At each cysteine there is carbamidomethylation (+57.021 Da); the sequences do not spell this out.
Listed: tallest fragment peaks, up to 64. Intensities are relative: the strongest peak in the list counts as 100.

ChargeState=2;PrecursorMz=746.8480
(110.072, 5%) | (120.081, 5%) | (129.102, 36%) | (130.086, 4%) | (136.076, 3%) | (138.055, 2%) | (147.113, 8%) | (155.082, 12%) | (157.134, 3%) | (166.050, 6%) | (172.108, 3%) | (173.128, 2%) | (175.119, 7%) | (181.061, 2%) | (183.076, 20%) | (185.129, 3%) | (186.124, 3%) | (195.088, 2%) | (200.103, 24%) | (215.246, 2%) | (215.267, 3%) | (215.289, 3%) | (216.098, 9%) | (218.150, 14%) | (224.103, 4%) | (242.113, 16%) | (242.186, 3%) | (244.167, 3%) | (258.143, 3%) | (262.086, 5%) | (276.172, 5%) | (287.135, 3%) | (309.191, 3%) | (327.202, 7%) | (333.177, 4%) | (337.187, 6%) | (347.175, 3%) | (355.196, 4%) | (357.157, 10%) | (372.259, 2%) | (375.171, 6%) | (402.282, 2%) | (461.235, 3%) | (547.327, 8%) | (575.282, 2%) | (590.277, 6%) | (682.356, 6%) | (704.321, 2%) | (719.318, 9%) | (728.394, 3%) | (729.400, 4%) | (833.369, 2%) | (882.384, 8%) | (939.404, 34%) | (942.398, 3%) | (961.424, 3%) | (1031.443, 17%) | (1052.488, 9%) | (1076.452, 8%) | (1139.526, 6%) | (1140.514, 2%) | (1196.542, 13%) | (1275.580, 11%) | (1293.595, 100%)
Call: AQPGSLGYEEQDAK, 99%
Elemental formula: C63H97N17O25
Monoisotopic mass: 1491.6842 Da
Precursor mass error: -1.8 ppm
Matched intensity: 67%
Bonds covered: 12 of 13
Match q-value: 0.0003
Protein: Alpha-galactosidase (LOC100831151, A0A0Q3FC45)
Protein positions: 154-167
Taxon: Brachypodium distachyon
Observed mass: 1491.681 Da
Marked peaks:
y1 147.113
y2 218.150
y3 333.177
y4 461.235
y5 590.277
y6 719.318
y7 882.384
y8 939.404
y9 1052.488
y10 1139.526
y11 1196.542
y12 1293.595
b2 200.103
y1-H2O 129.102
y1-NH3 130.086
y12-H2O 1275.580
b2-NH3 183.076
a2 172.108
int(PG) 155.082
int(PGS-H2O) 224.103
int(PGS) 242.113
int(GSL) 258.143
int(PGSL) 355.196
int(PGSLGY) 575.282
Imm-Y 136.076

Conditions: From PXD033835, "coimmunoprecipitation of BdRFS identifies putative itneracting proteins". The sample originates from Brachypodium distachyon. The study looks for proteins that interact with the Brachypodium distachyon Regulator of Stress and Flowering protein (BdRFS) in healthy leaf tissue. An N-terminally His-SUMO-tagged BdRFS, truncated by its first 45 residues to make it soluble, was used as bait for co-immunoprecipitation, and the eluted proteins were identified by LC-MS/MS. Conditions of this sample: material: leaf; health: healthy; extract: co-immunoprecipitation eluate, in-gel trypsin digest. Enzymatic digestion was performed using trypsin. Instrument | Q Exactive HF. Note that fragments of known charge are reported as if singly charged.